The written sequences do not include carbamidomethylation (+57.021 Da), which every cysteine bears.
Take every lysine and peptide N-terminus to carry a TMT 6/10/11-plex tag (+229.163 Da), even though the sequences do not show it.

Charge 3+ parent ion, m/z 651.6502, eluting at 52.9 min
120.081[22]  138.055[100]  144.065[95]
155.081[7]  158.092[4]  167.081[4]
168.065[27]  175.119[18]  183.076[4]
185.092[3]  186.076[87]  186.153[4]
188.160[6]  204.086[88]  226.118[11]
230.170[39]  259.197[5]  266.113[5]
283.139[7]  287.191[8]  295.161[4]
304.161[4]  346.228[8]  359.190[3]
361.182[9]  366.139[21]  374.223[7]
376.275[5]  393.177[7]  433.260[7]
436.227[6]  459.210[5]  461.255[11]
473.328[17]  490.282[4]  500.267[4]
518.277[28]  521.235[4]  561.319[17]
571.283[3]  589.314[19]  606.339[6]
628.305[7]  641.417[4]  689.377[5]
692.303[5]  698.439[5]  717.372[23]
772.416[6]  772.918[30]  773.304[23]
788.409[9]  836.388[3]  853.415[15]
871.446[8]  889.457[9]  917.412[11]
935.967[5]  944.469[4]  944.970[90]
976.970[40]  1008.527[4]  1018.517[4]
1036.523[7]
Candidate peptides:
1. GSSGAQATFPQGPSM(ox)ER 0.99
Chemical formula: C78[13C]4H130N23[15N]O29S
Explained intensity: 35%
Backbone bonds with an ion: 12 of 16
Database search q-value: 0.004
Protein match: Kunitz-type protease inhibitor 1 (SPINT1, O43278)
Organism: Homo sapiens
Annotation: 120.081 Imm-F | 158.092 y1-NH3 | 175.119 y1 | 230.170 whole tag | 259.197 a1 | 283.139 internal PQG | 287.191 b1 | 304.161 y2 | 346.228 a2 | 374.223 b2 | 433.260 a3 | 459.210 y8(2+) | 461.255 b3 | 490.282 a4 | 500.267 b4-H2O | 518.277 b4 | 561.319 a5 | 571.283 y5-CH4SO | 589.314 b5 | 628.305 y6-CH4SO | 689.377 a6 | 692.303 y6 | 717.372 b6 | 788.409 b7 | 853.415 y8-CH4SO | 871.446 b8-H2O | 889.457 b8 | 917.412 y8 | 976.970 parent(2+) | 1008.527 a9 | 1018.517 b9-H2O | 1036.523 b9

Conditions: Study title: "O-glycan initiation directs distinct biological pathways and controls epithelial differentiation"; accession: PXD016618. The sample originates from Homo sapiens. Sample details: run type: fraction series; strain: HaCaT; material: keratinocyte cell line; extract: Jacalin lectin enriched desialylated O-glycopeptides; method: TMT10plex, Orbitrap Fusion, HCD/ETD; mixed conditions: wild type, GALNT1 knockout, GALNT2 knockout, GALNT3 knockout (three clones each); fraction: high pH fraction 3. Digestion of the proteins employed trypsin.